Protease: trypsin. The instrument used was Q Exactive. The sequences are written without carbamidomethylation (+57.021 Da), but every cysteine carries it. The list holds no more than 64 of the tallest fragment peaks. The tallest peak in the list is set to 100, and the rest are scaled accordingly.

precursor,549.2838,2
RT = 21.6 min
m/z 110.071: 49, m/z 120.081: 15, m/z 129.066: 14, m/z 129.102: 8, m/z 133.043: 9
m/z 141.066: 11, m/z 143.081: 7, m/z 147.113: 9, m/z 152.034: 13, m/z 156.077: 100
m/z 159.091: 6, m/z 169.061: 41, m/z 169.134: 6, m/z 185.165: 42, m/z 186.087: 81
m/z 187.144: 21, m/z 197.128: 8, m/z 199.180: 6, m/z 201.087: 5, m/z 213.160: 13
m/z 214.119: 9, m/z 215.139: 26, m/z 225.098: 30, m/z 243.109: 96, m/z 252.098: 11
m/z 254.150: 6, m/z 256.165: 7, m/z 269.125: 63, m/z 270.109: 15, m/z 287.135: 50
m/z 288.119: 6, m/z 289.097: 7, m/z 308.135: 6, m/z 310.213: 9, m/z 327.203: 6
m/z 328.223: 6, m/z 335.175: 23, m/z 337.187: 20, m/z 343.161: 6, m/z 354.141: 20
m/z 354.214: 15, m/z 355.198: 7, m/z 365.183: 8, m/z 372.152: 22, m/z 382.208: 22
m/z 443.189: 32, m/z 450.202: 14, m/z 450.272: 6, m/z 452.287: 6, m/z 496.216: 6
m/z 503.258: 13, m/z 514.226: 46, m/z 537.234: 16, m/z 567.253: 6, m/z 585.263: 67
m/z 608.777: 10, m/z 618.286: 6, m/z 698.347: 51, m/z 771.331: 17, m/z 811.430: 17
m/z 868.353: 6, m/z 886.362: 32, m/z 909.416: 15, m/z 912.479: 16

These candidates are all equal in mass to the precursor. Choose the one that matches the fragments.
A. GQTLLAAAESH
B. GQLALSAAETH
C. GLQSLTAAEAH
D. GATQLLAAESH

(A)
b and y ions matched in the spectrum: 11 for A, 4 for B, 1 for C and 6 for D.

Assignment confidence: confident, 99%
Assignments: imm(H) (110.071); int. AA (143.081); y1 (156.077); b2-NH3 (169.061); b2 (186.087); int. TL-CO (187.144); int. TL-H2O (197.128); int. AE (201.087); int. AAA (214.119); int. TL (215.139); y2-H2O (225.098); y2 (243.109); int. LAA (256.165); b3-H2O (269.125); b3-NH3 (270.109); b3 (287.135); int. AES (288.119); int. TLL-H2O (310.213); int. LAAA (327.203); int. TLL (328.223); int. AAAE (343.161); y3-H2O (354.141); y3 (372.152); b4-H2O (382.208); y4 (443.189); y5-H2O (496.216); y5 (514.226); y6-H2O (567.253); y6 (585.263); y7 (698.347); y8 (811.430); y9 (912.479)